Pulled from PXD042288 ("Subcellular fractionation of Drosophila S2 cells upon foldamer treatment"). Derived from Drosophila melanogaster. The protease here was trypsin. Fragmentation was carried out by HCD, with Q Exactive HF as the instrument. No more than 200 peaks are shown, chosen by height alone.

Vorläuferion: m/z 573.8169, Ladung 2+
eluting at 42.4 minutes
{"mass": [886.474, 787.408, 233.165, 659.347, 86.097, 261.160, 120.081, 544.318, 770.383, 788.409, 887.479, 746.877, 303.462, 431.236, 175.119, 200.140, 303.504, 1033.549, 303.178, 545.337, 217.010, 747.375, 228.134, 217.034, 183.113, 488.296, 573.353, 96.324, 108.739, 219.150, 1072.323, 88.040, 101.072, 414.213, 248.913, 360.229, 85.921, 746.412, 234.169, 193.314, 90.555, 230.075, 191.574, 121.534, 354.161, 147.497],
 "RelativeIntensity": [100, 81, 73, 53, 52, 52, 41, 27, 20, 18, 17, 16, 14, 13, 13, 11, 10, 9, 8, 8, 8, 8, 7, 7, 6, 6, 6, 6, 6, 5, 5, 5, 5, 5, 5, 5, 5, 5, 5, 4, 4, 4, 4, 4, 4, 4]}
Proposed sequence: LFVQDLQQR [confident]
Modifications: none
Elemental formula: C51H83N15O15
Calculated mass: 1145.6193 Da
Explained intensity: 80%
Bond coverage: 8 of 8
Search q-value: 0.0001
Protein: Kinesin heavy chain (Khc, P17210)
Taxon: Drosophila melanogaster
Neutral mass: 1145.619 Da
Fragment assignments:
| m/z | ion |
|---|---|
| 886.474 | y7 |
| 787.408 | y6 |
| 233.165 | a2 |
| 659.347 | y5 |
| 86.097 | imm. L/I |
| 261.160 | b2 |
| 120.081 | imm. F |
| 544.318 | y4 |
| 770.383 | y6-NH3 |
| 788.409 | y6 isotope |
| 887.479 | y7 isotope |
| 431.236 | y3 |
| 175.119 | y1 |
| 200.140 | int(VQ-CO) |
| 1033.549 | y8 |
| 303.178 | y2 |
| 228.134 | int(VQ) |
| 88.040 | imm. D |
| 101.072 | imm. Q |
| 414.213 | y3-NH3 |
| 360.229 | b3 |
| 234.169 | a2 isotope |